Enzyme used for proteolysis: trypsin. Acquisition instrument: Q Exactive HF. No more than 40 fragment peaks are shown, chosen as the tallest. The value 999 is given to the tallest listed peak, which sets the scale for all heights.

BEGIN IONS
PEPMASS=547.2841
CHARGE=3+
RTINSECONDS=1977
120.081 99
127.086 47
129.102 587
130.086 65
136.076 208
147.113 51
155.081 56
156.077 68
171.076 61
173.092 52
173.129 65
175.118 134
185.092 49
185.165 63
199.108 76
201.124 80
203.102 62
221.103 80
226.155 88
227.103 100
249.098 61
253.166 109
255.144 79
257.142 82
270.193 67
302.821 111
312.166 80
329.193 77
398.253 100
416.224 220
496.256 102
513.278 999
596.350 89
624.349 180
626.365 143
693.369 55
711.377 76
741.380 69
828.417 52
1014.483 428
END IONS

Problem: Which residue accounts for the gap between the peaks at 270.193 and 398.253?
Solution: The peaks are 128.060 apart, matching glutamine (Q) with residue mass 128.059.

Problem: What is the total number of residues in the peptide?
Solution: Residues: 15.

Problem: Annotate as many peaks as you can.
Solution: y1 = 175.118, y3 = 329.193, y4 = 416.224, y5 = 513.278, y5^2 = 257.142, y6 = 626.365, y7 = 741.380, y8 = 828.417, b2 = 270.193, b3 = 398.253, b5 = 624.349, b6 = 711.377, b9 = 1014.483, y2-17 = 255.144, y3-17 = 312.166, y5-17 = 496.256, b2-17 = 253.166, b2-17^2 = 127.086, b6-18 = 693.369, a5 = 596.350, int GP = 155.081, int PS = 185.092, int PE-28 = 199.108, int PE = 227.103

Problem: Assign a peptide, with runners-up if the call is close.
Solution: LRQPESTSDIPSGPR
Match probability: 99%

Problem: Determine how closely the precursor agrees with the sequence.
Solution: The m/z should be 547.2848 in theory, so the error is -1.3 ppm.

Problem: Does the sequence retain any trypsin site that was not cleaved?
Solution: 1, namely after R2.